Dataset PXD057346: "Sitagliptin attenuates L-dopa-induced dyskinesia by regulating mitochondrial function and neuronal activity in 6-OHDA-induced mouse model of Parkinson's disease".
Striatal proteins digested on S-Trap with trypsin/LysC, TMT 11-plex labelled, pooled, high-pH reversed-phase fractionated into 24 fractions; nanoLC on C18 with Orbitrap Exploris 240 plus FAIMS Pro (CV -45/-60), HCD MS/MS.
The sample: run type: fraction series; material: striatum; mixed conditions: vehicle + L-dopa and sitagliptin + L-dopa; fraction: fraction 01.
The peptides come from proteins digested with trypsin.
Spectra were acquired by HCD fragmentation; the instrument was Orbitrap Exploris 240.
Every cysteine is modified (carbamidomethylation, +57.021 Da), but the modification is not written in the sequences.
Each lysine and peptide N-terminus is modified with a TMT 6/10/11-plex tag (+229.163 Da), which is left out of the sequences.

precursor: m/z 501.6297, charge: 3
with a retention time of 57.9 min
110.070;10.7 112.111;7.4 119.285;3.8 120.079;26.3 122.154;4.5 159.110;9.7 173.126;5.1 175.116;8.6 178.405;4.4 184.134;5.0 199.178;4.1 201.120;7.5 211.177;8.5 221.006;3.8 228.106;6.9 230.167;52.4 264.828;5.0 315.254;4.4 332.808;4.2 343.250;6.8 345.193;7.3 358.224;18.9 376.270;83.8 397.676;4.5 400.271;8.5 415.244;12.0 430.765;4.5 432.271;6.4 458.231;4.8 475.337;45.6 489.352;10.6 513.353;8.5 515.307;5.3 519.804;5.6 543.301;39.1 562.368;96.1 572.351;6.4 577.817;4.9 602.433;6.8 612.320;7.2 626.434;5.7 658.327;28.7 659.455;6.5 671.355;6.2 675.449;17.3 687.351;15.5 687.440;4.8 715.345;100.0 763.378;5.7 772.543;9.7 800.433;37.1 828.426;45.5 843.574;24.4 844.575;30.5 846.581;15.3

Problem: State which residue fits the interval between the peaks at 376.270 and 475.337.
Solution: A difference of 99.067 is observed; it matches valine (V), residue mass 99.068.

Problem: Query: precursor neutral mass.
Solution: Take the m/z, subtract 1.00728, multiply what remains by 3, and you get 1501.867 Da.

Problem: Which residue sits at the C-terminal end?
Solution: Lysine (K)

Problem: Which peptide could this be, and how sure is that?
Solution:
1. QGQDGLLSVK - 0.99

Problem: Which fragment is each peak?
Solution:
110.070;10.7[?] 112.111;7.4[?] 119.285;3.8[?] 120.079;26.3[?] 122.154;4.5[?] 159.110;9.7[?] 173.126;5.1[int(LS-28)] 175.116;8.6[?] 178.405;4.4[?] 184.134;5.0[?] 199.178;4.1[?] 201.120;7.5[int(LS)] 211.177;8.5[?] 221.006;3.8[?] 228.106;6.9[?] 230.167;52.4[tag ion] 264.828;5.0[?] 315.254;4.4[?] 332.808;4.2[?] 343.250;6.8[?] 345.193;7.3[?] 358.224;18.9[b1] 376.270;83.8[y1] 397.676;4.5[?] 400.271;8.5[?] 415.244;12.0[b2] 430.765;4.5[?] 432.271;6.4[?] 458.231;4.8[?] 475.337;45.6[y2] 489.352;10.6[?] 513.353;8.5[?] 515.307;5.3[a3] 519.804;5.6[?] 543.301;39.1[b3] 562.368;96.1[y3] 572.351;6.4[?] 577.817;4.9[?] 602.433;6.8[?] 612.320;7.2[?] 626.434;5.7[?] 658.327;28.7[b4] 659.455;6.5[?] 671.355;6.2[?] 675.449;17.3[y4] 687.351;15.5[a5] 687.440;4.8[?] 715.345;100.0[b5] 763.378;5.7[?] 772.543;9.7[?] 800.433;37.1[a6] 828.426;45.5[b6] 843.574;24.4[?] 844.575;30.5[?] 846.581;15.3[?]

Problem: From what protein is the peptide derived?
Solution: Endoplasmic reticulum resident protein 29 (Erp29, P57759), residues 185 to 194.

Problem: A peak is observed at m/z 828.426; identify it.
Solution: m/z 828.426 corresponds to b6, i.e. the first 6 residues (QGQDGL), charge 1+.